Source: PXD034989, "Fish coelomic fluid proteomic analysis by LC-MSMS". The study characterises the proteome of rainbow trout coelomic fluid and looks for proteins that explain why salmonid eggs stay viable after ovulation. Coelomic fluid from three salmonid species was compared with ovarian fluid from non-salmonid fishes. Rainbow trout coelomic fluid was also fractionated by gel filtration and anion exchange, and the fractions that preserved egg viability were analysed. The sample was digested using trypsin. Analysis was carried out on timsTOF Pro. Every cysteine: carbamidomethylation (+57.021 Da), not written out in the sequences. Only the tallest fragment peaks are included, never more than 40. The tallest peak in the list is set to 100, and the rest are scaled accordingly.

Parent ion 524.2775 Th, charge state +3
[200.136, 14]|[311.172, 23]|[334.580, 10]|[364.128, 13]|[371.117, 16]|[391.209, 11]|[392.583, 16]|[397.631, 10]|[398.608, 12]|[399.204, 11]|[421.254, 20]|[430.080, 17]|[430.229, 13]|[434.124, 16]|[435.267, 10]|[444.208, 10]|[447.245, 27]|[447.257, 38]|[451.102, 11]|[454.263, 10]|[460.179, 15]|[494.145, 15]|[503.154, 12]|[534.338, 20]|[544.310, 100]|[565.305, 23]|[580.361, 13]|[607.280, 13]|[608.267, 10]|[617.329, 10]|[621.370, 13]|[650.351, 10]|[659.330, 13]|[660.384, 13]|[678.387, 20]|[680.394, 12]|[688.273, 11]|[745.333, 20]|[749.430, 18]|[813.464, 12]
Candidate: VAIHLSGAYDPNVSK
ID confidence: very high, 99%
Formula: C70H111N19O22
Calculated mass: 1569.8151 Da
Mass error: -2.8 ppm
Order not shown by the fragments: V1-H4, N12-K15
Assigned peaks: y4 447.257 | y5 544.310 | y6 659.330 | b4 421.254 | b5 534.338 | b6 621.370 | b7 678.387 | b8 749.430 | y4-NH3 430.229 | b7-H2O 660.384 | int. PNV 311.172 | int. AIHL 435.267